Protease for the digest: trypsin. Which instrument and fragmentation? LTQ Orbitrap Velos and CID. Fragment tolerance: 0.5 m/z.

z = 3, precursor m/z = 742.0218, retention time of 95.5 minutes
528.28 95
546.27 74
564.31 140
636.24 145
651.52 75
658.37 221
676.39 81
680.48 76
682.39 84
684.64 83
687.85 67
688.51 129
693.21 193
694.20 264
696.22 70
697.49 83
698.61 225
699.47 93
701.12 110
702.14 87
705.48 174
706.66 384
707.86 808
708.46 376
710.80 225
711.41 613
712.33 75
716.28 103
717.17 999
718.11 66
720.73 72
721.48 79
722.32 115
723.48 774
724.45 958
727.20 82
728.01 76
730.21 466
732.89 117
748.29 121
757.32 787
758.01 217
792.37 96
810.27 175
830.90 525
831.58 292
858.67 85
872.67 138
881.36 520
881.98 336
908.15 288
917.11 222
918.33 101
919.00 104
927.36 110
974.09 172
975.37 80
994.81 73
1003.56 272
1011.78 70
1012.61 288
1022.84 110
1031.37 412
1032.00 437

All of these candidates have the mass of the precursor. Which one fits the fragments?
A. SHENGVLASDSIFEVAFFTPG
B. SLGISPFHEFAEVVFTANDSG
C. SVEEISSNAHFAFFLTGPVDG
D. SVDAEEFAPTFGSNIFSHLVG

Answer: B
Matches (b and y ions) = 0 for A, 14 for B, 4 for C and 2 for D.

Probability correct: 0.99
Matched peaks:
564.31  y6
711.41  y7
810.27  y8
927.36  y17 2+
1012.61  y19 2+
658.37  b12 2+
707.86  b13 2+
757.32  b14 2+
830.90  b15 2+
881.36  b16 2+
917.11  b17 2+
974.09  b18 2+
1031.37  b19 2+
792.37  y8-H2O
712.33  y7 iso1